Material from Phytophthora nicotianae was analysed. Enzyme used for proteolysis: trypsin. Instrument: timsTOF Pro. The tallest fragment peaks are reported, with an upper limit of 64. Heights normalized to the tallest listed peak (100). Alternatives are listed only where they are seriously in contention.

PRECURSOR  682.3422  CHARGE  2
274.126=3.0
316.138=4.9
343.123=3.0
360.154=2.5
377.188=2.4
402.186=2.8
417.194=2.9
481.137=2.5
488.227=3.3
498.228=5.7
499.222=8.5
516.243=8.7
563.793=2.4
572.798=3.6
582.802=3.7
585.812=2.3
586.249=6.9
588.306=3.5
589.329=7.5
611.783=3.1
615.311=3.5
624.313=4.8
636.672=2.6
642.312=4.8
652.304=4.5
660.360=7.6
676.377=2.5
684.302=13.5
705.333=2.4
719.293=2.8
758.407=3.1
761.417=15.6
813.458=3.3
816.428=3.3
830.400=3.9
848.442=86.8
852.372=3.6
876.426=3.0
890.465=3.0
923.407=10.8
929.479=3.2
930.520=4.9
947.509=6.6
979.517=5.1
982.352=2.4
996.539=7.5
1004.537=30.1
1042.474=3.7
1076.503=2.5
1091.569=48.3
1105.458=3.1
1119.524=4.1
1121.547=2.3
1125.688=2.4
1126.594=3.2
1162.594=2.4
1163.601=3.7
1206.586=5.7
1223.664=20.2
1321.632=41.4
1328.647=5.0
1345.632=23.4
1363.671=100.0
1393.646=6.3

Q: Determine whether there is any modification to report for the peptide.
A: The answer is no.

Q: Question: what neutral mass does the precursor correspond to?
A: Take the m/z, subtract 1.00728, multiply what remains by 2, and you get 1362.670 Da.

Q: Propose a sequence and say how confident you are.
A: SNASGVSTAEELAK (99%)

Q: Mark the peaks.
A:
343.12 b4-NH3
360.15 b4
498.23 b6-H2O
499.22 b6-NH3
516.24 b6
572.80 y12-H2O²⁺
586.25 b7-NH3
589.33 y5
660.36 y6
761.42 y7
848.44 y8
947.51 y9
1004.54 y10
1091.57 y11
1162.59 y12
1363.67 prec